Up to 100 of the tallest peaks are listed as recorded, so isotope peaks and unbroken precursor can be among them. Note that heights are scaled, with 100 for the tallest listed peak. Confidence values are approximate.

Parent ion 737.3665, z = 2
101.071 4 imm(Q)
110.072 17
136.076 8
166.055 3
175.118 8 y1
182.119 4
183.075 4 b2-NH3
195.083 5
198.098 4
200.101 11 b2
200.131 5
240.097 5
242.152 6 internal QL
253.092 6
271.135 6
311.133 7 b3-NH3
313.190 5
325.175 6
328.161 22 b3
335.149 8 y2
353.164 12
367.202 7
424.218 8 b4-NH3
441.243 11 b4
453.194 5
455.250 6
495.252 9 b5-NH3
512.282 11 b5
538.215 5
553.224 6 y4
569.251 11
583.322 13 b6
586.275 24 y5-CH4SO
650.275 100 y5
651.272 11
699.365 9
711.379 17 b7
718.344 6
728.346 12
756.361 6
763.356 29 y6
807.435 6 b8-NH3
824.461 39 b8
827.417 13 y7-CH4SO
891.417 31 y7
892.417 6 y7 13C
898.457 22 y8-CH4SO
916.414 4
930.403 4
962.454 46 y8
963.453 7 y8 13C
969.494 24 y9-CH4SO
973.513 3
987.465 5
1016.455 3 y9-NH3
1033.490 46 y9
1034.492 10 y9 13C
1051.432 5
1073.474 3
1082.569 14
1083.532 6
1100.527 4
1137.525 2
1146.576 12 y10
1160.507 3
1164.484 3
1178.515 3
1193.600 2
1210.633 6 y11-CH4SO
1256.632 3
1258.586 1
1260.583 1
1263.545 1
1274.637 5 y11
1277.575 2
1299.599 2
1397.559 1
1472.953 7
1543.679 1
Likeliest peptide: AQQLAAQLPAM(ox)C(cam)R
ID confidence: secure
PTMs: oxidation on M11 and carbamidomethylation on C12
Molecular formula: C60H104N20O19S2
Theoretical neutral mass: 1472.7228 Da
Precursor mass error: -3.0 ppm
Bonds covered: 10 of 12
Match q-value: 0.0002
Precursor neutral mass: 1472.718 Da
Order not fixed by the main ion series: A1-Q2, A10-M11

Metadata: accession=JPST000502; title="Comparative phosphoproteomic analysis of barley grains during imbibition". Sample conditions: organism: Hordeum vulgare; strain: Golden Promise; material: embryo; extract: phosphopeptide enrichment (HAMMOC, titania). Cleavage enzyme: trypsin. The instrument used was TripleTOF 5600.